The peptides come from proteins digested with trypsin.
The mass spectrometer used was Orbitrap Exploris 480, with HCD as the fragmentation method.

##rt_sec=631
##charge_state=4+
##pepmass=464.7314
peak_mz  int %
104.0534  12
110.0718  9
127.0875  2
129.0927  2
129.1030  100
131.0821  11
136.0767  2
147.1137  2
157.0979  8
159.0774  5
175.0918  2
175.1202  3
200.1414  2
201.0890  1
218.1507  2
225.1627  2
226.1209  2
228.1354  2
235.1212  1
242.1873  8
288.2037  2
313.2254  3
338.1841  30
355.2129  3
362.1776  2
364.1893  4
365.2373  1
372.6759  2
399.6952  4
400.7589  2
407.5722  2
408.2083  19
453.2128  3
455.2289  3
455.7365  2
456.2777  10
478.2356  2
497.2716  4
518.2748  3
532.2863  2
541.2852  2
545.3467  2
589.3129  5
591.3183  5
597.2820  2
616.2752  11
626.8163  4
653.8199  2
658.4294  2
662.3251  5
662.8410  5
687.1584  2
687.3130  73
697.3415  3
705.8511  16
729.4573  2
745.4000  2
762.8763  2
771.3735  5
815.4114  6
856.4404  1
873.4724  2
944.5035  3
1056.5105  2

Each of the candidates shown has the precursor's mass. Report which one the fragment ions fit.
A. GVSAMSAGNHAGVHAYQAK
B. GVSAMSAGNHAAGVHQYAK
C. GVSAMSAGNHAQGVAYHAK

C: GVSAMSAGNHAQGVAYHAK. Counting the matched b and y ions gives 10 for A, 11 for B and 13 for C.

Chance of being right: 99%
Peaks accounted for: [(129.1030, "a2"), (338.1841, "y3-NH3"), (705.8511, "y14++"), (104.0534, "immonium M"), (131.0821, "int SA-CO"), (110.0718, "immonium H"), (157.0979, "b2"), (589.3129, "y5"), (159.0774, "int SA"), (771.3735, "y15++"), (626.8163, "y12++"), (944.5035, "y9"), (518.2748, "y4"), (355.2129, "y3"), (697.3415, "y14-NH3++"), (541.2852, "y10++"), (745.4000, "y7"), (653.8199, "y13-NH3++"), (228.1354, "int GVA"), (218.1507, "y2"), (226.1209, "b3-H2O"), (136.0767, "immonium Y"), (873.4724, "y8"), (200.1414, "y2-H2O"), (147.1137, "y1"), (856.4404, "y8-NH3")]
Probably co-isolated: LKAYDYR/2 at m/z 464.75, with y1 175.1202, b2 242.1873, b3 313.2254, y3 453.2128, b5 591.3183, y4 616.2752, y5 687.3130, y6 815.4114